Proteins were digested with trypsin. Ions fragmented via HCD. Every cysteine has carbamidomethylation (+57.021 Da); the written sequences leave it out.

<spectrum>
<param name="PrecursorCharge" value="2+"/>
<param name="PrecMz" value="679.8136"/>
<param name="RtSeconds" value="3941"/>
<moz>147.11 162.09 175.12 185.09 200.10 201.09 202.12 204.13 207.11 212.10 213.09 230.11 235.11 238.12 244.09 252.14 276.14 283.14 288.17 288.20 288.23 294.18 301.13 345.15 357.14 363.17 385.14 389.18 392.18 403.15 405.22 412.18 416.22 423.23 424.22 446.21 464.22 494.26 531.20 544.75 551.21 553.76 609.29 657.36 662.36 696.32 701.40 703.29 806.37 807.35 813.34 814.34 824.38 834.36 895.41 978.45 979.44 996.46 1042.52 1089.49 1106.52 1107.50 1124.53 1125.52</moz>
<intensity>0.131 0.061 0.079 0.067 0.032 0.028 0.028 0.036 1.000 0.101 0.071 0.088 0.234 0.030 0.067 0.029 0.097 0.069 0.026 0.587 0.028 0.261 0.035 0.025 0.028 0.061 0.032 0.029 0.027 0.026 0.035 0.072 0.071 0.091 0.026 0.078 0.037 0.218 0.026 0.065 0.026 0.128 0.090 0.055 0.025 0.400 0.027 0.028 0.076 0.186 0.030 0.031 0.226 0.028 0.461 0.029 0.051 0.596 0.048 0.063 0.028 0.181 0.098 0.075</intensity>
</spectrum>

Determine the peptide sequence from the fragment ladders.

The uncharged mass of the precursor at m/z 679.8136 (2+) is 1357.613 Da.

y series from the C-terminal end, starting value H2O + H+ (19.018):
y1 147.11: +128.09 = K
y2 294.18: +147.07 = F
y3 423.23: +129.05 = E
y4 494.26: +71.03 = A
y5 609.29: +115.03 = D
y6 696.32: +87.03 = S
y7 824.38: +128.06 = Q
y8 895.41: +71.03 = A
y9 996.46: +101.05 = T
y10 1124.53: +128.07 = Q
Between the last y ion and the whole peptide (MH+): 234.09 = tentatively A + Y, or F + S, order unknown

For the b series, read from the N-terminus and start from a proton (1.007):
b2 235.11: +234.10 = tentatively A + Y, or F + S, or H + P, order unknown
b3 363.17: +128.06 = Q
b4 464.22: +101.05 = T

Putting the steps together: <gap 234.10>QTAQSDAEFK. This is not a full sequence.

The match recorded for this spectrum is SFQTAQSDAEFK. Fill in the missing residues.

- SF: calculated 234.100, observed 234.10
Its calculated mass is 1357.615 Da, and the precursor gives 1357.613.

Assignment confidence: confident, 99%
Peak annotations:
y1: 147.11
int AQ: 200.10
int AE: 201.09
int QT-CO: 202.12
a2: 207.11
int QT-H2O: 212.10
int QT: 230.11
b2: 235.11
int FQ: 276.14
y2: 294.18
b3-H2O: 345.15
b3: 363.17
int SDAE: 403.15
y3-H2O: 405.22
y3: 423.23
b4-H2O: 446.21
b4: 464.22
y4: 494.26
y10-H2O++: 553.76
y5: 609.29
y6: 696.32
y7-H2O: 806.37
y7-NH3: 807.35
y7: 824.38
y8: 895.41
y9-H2O: 978.45
y9-NH3: 979.44
y9: 996.46
y10-H2O: 1106.52
y10-NH3: 1107.50
y10: 1124.53